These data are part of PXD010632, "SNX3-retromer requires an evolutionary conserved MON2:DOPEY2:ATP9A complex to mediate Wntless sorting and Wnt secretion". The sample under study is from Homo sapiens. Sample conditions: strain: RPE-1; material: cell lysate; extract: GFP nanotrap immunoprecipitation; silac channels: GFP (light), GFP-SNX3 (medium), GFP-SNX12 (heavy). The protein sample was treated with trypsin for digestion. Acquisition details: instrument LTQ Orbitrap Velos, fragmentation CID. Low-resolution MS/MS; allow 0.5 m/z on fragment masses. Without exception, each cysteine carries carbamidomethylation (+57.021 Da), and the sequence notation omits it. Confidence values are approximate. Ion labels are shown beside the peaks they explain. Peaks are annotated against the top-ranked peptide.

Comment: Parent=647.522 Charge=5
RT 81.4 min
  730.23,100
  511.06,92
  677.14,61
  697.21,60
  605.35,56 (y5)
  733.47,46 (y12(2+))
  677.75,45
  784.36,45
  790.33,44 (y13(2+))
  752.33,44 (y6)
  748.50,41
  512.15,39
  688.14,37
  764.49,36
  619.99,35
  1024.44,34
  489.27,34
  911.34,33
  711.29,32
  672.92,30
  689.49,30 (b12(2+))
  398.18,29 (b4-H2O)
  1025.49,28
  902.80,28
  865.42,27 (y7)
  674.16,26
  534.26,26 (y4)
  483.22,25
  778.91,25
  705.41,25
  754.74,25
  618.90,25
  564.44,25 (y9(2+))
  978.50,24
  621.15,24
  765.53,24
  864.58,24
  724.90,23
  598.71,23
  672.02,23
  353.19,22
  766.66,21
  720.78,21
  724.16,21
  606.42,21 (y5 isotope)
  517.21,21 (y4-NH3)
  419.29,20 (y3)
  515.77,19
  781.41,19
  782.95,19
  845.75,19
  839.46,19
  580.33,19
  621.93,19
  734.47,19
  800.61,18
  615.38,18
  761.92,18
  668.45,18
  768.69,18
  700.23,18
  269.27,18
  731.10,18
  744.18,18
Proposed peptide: EDGNILGHK(+8)LEYNYNSHNVYIM(ox)ADK(+8)QK(+8) (0.99)
PTMs: a heavy SILAC label on K9, oxidation on M22, a heavy SILAC label on K25 and a heavy SILAC label on K27
Calculated monoisotopic mass: 3232.5674 Da
Intensity explained: 20%
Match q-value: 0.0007
From protein: Green fluorescent protein (GFP, P42212)
Organism: Aequorea victoria
Observed mass: 3232.574 Da
Order not shown by the fragments: E1-Y12, N13-Y14, S16-N18, V19-Y20, K25-K27